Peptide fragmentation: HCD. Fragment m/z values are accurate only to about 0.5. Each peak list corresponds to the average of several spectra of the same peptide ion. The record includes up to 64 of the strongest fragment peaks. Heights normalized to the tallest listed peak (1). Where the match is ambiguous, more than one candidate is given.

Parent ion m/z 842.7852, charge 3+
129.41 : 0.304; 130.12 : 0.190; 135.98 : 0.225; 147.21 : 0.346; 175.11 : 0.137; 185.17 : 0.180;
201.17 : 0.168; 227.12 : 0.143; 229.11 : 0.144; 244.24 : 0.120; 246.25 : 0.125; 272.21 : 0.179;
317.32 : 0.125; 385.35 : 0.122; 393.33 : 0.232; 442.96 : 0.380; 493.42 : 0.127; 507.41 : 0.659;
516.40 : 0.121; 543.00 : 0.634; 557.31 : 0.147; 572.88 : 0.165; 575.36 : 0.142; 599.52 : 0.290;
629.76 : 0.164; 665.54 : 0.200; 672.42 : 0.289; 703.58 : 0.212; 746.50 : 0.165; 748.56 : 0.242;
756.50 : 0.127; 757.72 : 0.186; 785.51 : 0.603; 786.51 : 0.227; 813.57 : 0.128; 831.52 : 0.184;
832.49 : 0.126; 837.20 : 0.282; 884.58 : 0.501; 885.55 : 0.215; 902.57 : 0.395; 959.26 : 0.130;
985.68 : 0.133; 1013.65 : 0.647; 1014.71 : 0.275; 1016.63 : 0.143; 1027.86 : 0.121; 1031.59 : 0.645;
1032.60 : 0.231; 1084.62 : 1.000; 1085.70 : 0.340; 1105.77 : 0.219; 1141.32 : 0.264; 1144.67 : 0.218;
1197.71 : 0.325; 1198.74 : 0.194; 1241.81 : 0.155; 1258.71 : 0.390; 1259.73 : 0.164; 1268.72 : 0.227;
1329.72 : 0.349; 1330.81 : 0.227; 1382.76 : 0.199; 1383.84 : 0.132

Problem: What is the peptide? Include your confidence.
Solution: SRVEAELVEALANLEAQKEEAVK
Match confidence: secure

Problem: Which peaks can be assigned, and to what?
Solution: 1084.62 (b10) | 507.41 (b9(2+)) | 1013.65 (b9) | 1031.59 (y9) | 543.00 (b10(2+)) | 785.51 (b7) | 884.58 (b8) | 902.57 (y8) | 1258.71 (y11) | 442.96 (b8(2+)) | 1329.72 (y12) | 147.21 (y1) | 1085.70 (b10 iso1) | 1197.71 (b11) | 599.52 (b11(2+)) | 672.42 (b6) | 837.20 (precursor-H2O(3+)) | 1014.71 (b9 iso1) | 1141.32 (b21(2+)) | 748.56 (b14(2+) or y14-H2O(2+)) | 393.33 (b7(2+)) | 1032.60 (y9 iso1) | 1268.72 (b12) | 1330.81 (y12 iso1) | 786.51 (b7 iso1) | 1105.77 (b20(2+)) | 1144.67 (y10) | 703.58 (y6) | 665.54 (y12(2+)) | 1382.76 (b13) | 1198.74 (b11 iso1) | 130.12 (y1-NH3) | 757.72 (y14(2+)) | 831.52 (y7) | 272.21 (b5(2+)) | 572.88 (y10(2+)) | 629.76 (y11(2+)) | 1259.73 (y11 iso1) | 557.31 (y5-H2O) | 227.12 (b2-NH3) | 575.36 (y5) | 1383.84 (b13 iso1) | 832.49 (y7 iso1) | 246.25 (y2) | 317.32 (y3) | 516.40 (y9(2+)) | 244.24 (b2)

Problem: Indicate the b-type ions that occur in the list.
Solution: b2, b5, b6, b7, b8, b9, b10, b11, b12, b13, b20 and b21.

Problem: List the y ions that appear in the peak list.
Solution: y1, y2, y3, y5, y6, y7, y8, y9, y10, y11, y12 and y14.

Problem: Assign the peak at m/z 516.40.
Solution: Identity of m/z 516.40: y9(2+) - the last 9 residues (EAQKEEAVK), charge 2+.

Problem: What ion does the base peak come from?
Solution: It is b10 at m/z 1084.62: the first 10 residues (SRVEAELVEA), charge 1+.